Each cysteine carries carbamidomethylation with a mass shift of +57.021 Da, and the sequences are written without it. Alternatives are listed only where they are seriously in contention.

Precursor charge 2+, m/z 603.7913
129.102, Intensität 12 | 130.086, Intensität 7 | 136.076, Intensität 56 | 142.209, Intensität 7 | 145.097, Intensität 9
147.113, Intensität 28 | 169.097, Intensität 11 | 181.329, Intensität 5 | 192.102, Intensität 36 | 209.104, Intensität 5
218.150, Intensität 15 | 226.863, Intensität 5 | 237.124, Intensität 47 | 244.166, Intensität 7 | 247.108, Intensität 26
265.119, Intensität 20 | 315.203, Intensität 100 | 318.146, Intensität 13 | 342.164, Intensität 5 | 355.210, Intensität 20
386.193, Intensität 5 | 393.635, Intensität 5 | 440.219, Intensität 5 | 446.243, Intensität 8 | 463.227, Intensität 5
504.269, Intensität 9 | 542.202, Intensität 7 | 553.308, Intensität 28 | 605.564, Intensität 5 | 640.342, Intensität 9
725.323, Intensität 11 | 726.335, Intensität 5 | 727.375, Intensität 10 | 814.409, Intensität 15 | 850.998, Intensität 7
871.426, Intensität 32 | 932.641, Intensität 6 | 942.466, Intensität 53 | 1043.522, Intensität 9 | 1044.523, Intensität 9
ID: YTAGSSSPTHAK (confidence 0.99)
Modified residues: none | Calculated mass: 1205.5677 Da | Precursor error: +0.3 ppm | Backbone bonds with an ion: 10 of 11 | Protein: Claudin-11 (CLDN11, O75508) | Species: Homo sapiens | Observed mass: 1205.568 Da | Residues whose order the peaks leave open: P8-T9
Ions assigned: 129.102 -> y1-H2O, 130.086 -> y1-NH3, 136.076 -> Imm-Y, 147.113 -> y1, 209.104 -> int. HA, 218.150 -> y2, 237.124 -> a2, 247.108 -> b2-H2O, 265.119 -> b2, 318.146 -> b3-H2O, 355.210 -> y3, 463.227 -> y10-NH3++, 553.308 -> y5, 640.342 -> y6, 727.375 -> y7, 814.409 -> y8, 871.426 -> y9, 942.466 -> y10, 1043.522 -> y11, 1044.523 -> y11 isotope

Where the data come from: Organism: Homo sapiens. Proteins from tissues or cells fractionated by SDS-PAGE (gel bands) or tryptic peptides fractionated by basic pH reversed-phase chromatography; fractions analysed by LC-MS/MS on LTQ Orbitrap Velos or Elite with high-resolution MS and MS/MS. Fragmented by HCD.